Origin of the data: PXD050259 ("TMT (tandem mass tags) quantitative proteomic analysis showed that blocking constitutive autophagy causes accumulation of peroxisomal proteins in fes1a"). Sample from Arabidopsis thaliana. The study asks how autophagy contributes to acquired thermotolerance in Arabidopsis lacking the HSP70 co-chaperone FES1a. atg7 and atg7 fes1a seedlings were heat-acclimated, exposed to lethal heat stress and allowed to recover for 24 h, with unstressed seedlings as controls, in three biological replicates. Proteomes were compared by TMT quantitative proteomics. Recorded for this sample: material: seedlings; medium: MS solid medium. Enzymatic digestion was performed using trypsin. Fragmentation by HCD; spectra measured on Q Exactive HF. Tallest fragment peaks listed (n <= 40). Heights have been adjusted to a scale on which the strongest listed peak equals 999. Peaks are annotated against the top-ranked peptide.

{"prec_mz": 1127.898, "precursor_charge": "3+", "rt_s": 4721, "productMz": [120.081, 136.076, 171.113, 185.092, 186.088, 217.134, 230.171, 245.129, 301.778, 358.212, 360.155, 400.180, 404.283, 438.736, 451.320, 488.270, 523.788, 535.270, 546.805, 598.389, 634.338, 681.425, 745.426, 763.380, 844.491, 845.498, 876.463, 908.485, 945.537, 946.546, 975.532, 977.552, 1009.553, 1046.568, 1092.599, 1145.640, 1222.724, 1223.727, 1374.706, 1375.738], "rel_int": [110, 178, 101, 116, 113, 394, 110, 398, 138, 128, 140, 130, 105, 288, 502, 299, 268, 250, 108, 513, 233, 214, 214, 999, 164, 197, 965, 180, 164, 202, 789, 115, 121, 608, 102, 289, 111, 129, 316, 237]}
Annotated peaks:
451.32	y1
598.39	y2
745.43	y3
908.49	y4
535.27	b2
634.34	b3
763.38	b4
876.46	b5
975.53	b6
1046.57	b7
1145.64	b8
1374.71	b10
681.43	y3-CH4SO
844.49	y4-CH4SO
945.54	y5-CH4SO
171.11	internal VA
217.13	internal PF-CO
245.13	internal PF
358.21	internal PFI
360.16	internal DPF
400.18	internal AVND
120.08	imm(F)
136.08	imm(Y)
Sequence: [TMTpro]-DDVELVAVNDPFITTEYM[Oxidation]TYM[Oxidation]FK[TMTpro] (confidence 0.99)
Mods: a TMTpro tag on the N-terminus, oxidation on M18, oxidation on M21 and a TMTpro tag on K23 | Formula: C141[13C]14H235N27[15N]4O48S2 | Intensity explained: 74% | Bonds covered: 12 of 22 | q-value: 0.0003 | Residues whose order the peaks leave open: D1-D2, N9-D10, P11-T19